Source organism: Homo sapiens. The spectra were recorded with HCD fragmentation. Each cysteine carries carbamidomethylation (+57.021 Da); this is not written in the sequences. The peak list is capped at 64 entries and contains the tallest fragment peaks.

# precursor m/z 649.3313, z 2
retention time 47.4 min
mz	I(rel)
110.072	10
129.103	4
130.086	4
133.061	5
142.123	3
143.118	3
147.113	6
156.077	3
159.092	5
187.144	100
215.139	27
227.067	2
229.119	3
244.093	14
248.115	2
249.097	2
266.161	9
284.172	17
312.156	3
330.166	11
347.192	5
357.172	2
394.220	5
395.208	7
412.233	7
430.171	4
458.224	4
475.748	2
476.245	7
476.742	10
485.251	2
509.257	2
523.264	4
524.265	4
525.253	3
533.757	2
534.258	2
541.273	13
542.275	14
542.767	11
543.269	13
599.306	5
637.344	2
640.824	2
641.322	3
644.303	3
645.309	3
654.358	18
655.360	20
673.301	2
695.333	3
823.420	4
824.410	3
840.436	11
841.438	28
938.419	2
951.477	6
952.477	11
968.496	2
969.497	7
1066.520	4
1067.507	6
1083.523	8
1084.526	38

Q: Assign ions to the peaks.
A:
y1 147.113
y2 284.172
y3 412.233
y4 541.273
y5 654.358
y6 840.436
y7 968.496
y8 1083.523
b2 215.139
b3 330.166
b4 458.224
b5 644.303
y1-H2O 129.103
y1-NH3 130.086
y2-H2O 266.161
y3-H2O 394.220
y3-NH3 395.208
y4-H2O 523.264
y7-NH3 951.477
y7-H2O++ 475.748
y8-NH3++ 533.757
b3-H2O 312.156
a2 187.144
p-NH3++ 640.824
LD internal 229.119
DQ internal 244.093
DQW internal 430.171
immonium H 110.072
immonium W 159.092
y8-NH3++ 13C 534.258

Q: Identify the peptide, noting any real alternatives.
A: TLDQWLEQHK, firm

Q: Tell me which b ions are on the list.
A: b2, b3, b4 and b5.

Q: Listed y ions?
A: y1, y2, y3, y4, y5, y6, y7 and y8.